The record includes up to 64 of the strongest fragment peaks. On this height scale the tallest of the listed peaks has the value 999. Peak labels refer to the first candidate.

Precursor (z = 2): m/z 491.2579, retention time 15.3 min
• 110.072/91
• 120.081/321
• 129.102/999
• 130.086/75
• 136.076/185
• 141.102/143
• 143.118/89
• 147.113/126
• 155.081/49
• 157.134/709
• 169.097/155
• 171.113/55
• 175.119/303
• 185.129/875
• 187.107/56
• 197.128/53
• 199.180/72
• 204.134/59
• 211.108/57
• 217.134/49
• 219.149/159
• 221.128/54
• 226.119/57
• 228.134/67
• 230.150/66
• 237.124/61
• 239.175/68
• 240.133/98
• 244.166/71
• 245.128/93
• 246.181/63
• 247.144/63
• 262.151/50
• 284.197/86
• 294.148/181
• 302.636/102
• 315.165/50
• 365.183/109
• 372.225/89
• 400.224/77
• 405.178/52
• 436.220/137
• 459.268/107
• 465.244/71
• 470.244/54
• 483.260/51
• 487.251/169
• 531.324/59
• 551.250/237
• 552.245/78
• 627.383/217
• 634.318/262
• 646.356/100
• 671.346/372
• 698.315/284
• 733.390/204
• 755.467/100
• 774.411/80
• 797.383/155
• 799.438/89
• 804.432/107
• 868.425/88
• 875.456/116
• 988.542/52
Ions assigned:
m/z 147.113: y1
m/z 294.148: y2
m/z 365.183: y3
m/z 436.220: y4
m/z 551.250: y5
m/z 698.315: y6
m/z 797.383: y7
m/z 868.425: y8
m/z 185.129: b2
m/z 284.197: b3
m/z 129.102: y1-H2O
m/z 130.086: y1-NH3
m/z 230.150: y2-CH4SO
m/z 372.225: y4-CH4SO
m/z 487.251: y5-CH4SO
m/z 634.318: y6-CH4SO
m/z 733.390: y7-CH4SO
m/z 157.134: a2
m/z 405.178: int. FDAA
m/z 120.081: immonium F
Sequences that fit: {"LAVFDAAM[Oxidation]K": 0.99}
Calculated monoisotopic mass: 980.5001 Da | Explained intensity: 55% | Cleavages seen: 8 of 8

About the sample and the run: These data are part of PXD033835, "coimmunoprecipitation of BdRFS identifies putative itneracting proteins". The sample was obtained from Brachypodium distachyon. Co-IP eluates run briefly on 12.5% SDS-PAGE, excised as single band, reduced, alkylated, in-gel trypsin digested; nanoLC on C18 PepMap 25 cm, 30 min gradient; Q Exactive HF-X top-15 DDA with HCD. Sample details: material: leaf; health: healthy; extract: co-immunoprecipitation eluate, in-gel trypsin digest. Peptides were generated by digestion with trypsin. Fragmentation technique: HCD.